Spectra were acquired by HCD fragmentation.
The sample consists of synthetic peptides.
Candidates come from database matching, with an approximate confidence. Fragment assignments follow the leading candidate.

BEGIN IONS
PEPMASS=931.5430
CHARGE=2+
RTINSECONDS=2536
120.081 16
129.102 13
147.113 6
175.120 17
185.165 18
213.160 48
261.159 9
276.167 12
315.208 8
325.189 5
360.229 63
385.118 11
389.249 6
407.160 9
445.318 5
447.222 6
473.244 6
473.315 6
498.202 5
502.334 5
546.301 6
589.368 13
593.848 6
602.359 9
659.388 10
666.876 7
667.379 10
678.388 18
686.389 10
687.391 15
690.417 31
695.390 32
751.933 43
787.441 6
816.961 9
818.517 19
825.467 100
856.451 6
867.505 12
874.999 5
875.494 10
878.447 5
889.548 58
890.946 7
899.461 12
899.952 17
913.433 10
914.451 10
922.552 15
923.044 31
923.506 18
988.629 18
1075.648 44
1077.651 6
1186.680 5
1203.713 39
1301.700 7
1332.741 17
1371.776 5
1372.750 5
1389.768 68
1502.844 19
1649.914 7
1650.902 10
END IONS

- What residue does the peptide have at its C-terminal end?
  Arginine, i.e. R.

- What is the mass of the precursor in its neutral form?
  That works out to 1861.071 Da: (m/z − 1.00728) × 2.

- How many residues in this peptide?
  Its length is 17 residues.

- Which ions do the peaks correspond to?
  175.120,y1 +R
276.167,y2 +T
389.249,y3 +I
502.334,y4 +L
589.368,y5 +S
690.417,y6 +T
818.517,y7 +K
889.548,y8 +A
988.629,y9 +V
1075.648,y10 +S
1203.713,y11 +Q
602.359,y11^2
1332.741,y12 +E
666.876,y12^2
1389.768,y13 +G
695.390,y13^2
1502.844,y14 +L
751.933,y14^2
1649.914,y15 +F
825.467,y15^2
874.999,y16^2 +V
213.160,b2 +LV
360.229,b3 +F
473.315,b4 +L
659.388,b6 +GE
787.441,b7 +Q
1186.680,y11-17
593.848,y11-17^2
1371.776,y13-18
1372.750,y13-17
686.389,y13-18^2
816.961,y15-17^2
856.451,b8-18
185.165,a2
445.318,a4
922.552,parent-18^2
923.044,parent-17^2
261.159,FL internal
447.222,FLGE internal
120.081,imm(F)
667.379,y12^2 M+1

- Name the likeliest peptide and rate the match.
  LVFLGEQSVAKTSLITR (99%)

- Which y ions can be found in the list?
  y1, y2, y3, y4, y5, y6, y7, y8, y9, y10, y11, y12, y13, y14, y15 and y16.

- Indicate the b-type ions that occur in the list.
  b2, b3, b4, b6 and b7.

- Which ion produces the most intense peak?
  Ion: y15^2. m/z: 825.467. Corresponds to the last 15 residues (FLGEQSVAKTSLITR), charge 2+.